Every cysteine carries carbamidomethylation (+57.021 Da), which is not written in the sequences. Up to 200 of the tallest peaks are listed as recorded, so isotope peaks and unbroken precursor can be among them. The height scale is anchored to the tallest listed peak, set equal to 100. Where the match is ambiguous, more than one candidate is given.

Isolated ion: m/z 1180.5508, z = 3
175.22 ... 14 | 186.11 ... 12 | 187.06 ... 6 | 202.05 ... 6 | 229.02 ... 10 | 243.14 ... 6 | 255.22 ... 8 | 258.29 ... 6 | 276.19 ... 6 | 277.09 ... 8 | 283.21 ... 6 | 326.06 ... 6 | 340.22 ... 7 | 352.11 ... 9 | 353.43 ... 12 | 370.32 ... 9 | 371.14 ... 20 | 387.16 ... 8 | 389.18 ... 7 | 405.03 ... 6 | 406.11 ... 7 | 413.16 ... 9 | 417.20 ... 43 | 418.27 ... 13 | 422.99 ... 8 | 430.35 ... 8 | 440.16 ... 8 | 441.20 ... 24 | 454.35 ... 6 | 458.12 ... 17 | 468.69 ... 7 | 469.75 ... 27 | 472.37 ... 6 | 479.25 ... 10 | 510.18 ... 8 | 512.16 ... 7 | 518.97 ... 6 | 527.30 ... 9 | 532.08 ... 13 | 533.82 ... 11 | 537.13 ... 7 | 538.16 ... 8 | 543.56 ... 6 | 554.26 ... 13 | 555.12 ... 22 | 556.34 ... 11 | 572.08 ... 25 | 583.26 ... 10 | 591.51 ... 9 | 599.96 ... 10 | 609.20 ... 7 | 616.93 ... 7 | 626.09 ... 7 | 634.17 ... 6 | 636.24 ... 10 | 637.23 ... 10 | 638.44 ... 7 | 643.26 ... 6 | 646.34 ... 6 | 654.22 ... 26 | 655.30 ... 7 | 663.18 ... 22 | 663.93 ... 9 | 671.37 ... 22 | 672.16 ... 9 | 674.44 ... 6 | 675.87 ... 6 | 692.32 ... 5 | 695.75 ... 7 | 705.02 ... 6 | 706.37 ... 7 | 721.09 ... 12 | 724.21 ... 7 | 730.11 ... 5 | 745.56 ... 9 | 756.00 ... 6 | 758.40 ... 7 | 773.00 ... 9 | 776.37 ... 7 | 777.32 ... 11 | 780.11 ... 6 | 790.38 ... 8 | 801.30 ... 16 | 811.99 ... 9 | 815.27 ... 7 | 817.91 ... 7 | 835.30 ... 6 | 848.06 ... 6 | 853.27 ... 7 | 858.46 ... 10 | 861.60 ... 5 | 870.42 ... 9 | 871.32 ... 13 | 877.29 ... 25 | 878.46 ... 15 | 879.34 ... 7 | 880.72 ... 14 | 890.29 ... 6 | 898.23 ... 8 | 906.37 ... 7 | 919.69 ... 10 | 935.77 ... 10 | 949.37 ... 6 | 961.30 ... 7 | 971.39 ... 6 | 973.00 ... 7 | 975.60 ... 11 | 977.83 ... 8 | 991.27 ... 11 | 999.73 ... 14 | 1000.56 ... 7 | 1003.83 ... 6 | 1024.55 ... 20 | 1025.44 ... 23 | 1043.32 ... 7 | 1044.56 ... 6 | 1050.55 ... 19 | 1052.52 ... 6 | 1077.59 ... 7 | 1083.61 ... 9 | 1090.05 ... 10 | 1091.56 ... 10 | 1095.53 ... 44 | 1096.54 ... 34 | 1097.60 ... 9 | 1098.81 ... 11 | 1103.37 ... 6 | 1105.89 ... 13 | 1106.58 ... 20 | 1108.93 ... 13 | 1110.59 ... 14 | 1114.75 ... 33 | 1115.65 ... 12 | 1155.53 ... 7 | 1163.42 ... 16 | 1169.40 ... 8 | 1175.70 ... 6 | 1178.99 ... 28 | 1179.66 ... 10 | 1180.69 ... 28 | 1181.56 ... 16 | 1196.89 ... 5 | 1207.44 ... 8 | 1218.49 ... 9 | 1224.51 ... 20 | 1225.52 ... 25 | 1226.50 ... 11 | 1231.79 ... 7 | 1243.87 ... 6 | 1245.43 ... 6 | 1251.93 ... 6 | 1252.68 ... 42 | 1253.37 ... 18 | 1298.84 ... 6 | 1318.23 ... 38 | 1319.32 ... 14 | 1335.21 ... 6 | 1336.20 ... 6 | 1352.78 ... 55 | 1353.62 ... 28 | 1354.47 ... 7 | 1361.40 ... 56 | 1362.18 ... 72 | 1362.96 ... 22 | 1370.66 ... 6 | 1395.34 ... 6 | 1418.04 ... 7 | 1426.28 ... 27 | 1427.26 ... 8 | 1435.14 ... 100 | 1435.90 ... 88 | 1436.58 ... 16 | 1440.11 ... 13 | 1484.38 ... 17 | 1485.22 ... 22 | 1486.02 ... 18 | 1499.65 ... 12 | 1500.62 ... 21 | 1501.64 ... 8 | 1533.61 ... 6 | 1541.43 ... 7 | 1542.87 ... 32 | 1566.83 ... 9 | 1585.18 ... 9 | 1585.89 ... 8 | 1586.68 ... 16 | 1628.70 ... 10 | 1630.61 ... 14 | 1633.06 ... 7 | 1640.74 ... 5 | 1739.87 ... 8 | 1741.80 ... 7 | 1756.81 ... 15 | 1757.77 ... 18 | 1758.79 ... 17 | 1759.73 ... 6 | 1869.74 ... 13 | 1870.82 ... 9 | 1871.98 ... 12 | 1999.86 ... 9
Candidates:
1) AGGANSNVFSMFEQTQIQ(deam)EFKEAFTIMDQNR (0.40)
2) AGGANSNVFSMFEQTQ(deam)IQEFKEAFTIMDQNR (0.30)
3) AGGANSNVFSMFEQTQIQEFKEAFTIMDQN(deam)R (0.05)
4) AGGANSNVFSMFEQ(deam)TQIQEFKEAFTIMDQNR (0.05)
Protein match: Myosin regulatory light chain 2, ventricular/cardiac muscle isoform (MYL2, P10916) | Position in protein: 10-40
Annotation (best match): y23^2 (1435.14); y22^2 (1361.40); y11 (1352.78); y9 (1095.53); y3 (417.20); y20^2 (1252.68); y21^2 (1318.23); y9+i (1096.54); y18^2 (1114.75); y11+i (1353.62); b8-NH3 (654.22); b7 (572.08); y7 (877.29); b6-NH3 (441.20); b7-NH3 (555.12); y5 (663.18); b8 (671.37); y8 (1024.55); y10 (1224.51); b5 (371.14); y17^2 (1050.55); y14 (1757.77); y14+i (1758.79); b6 (458.12); b9-NH3 (801.30); y7+i (878.46); y1 (175.22); b7-H2O (554.26); y4 (532.08); y3+i (418.27); b3 (186.11); y12 (1499.65); y13 (1628.70); y26^2 (1585.18); y14-H2O (1739.87); b6-H2O (440.16); y9-H2O (1077.59); y6 (776.37); b8-NH3+i (655.30); y6-H2O (758.40)

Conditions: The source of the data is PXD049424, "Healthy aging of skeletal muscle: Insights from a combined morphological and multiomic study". The analysed material came from Homo sapiens. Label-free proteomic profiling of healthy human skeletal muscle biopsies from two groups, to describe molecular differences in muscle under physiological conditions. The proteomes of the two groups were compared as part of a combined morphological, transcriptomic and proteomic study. Recorded for this sample: material: skeletal muscle biopsy; clinical group: healthy (no neuromuscular disorder); extract: whole tissue protein lysate, tryptic digest. Proteolytic enzyme: trypsin. The peptide ions were fragmented by HCD; the mass spectrometer was Orbitrap Fusion Lumos. Low-resolution MS/MS; allow 0.5 m/z on fragment masses.